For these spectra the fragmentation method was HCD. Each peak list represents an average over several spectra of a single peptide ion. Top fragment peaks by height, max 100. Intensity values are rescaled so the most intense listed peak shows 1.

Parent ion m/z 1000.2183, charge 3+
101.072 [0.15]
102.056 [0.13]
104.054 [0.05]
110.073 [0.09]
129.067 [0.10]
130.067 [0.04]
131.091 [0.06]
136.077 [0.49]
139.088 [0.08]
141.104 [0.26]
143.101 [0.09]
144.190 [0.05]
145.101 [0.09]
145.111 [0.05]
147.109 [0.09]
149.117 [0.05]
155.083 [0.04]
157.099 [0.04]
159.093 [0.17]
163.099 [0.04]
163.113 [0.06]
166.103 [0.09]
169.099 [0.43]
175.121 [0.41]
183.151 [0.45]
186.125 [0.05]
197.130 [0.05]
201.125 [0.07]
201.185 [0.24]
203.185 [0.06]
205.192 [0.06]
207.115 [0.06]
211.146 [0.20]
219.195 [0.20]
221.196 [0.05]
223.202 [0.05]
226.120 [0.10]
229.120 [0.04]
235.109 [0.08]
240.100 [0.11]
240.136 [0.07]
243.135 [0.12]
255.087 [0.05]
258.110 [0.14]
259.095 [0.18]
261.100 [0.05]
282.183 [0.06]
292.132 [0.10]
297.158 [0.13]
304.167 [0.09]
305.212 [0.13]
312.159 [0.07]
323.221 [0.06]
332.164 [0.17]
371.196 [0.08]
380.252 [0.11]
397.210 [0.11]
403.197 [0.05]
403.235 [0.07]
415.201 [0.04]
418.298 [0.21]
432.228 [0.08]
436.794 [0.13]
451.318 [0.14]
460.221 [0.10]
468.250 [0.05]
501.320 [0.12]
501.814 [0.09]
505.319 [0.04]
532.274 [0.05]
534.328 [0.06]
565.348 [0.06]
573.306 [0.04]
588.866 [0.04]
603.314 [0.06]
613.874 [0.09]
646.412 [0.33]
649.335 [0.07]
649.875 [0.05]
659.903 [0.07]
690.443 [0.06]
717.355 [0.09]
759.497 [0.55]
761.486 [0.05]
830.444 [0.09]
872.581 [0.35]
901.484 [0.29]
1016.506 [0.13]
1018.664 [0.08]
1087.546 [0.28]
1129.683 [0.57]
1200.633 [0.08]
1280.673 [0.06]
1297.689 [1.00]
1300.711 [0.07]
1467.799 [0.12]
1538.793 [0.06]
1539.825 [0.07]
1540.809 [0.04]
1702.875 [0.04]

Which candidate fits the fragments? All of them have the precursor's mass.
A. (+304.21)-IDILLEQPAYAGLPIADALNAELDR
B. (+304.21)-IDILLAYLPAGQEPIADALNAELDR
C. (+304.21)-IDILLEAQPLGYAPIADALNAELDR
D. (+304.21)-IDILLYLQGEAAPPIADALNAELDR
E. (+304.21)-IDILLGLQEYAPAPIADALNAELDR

The answer is A, (+304.21)-IDILLEQPAYAGLPIADALNAELDR. Match counts for b and y ions: 18 for A, 16 for B, 16 for C, 16 for D and 16 for E.

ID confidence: confident, 99%
Assignments: 1297.689 = y12 | 1129.683 = b7 | 759.497 = b4 | 136.077 = immonium Y | 183.151 = int(LP-CO) | 169.099 = int(PA) | 175.121 = y1 | 872.581 = b5 | 646.412 = b3 | 901.484 = y8 | 1087.546 = y10 | 141.104 = int(PA-CO) | 418.298 = b1 | 211.146 = int(LP) | 332.164 = int(PAY) | 101.072 = immonium Q | 258.110 = int(EQ) | 1016.506 = y9 | 305.212 = intact tag | 102.056 = immonium E | 297.158 = int(QPA) | 1467.799 = y14 | 243.135 = int(LE) | 240.100 = int(EQ-H2O) | 397.210 = int(PIAD) | 460.221 = int(QPAY) | 129.067 = int(AG) | 292.132 = int(YAG) | 226.120 = int(QP) | 830.444 = y7 | 717.355 = y6 | 1200.633 = y11 | 235.109 = int(AY) | 371.196 = int(LEQ) | 403.235 = y3 | 649.335 = y12(2+) | 201.125 = int(DI-CO) | 282.183 = int(PIA) | 207.115 = int(AY-CO) | 603.314 = y5 | 1280.673 = y12-NH3 | 468.250 = int(LEQP) | 532.274 = y4 | 403.197 = int(PAYA) | 229.120 = int(DI) | 573.306 = int(PAYAGL)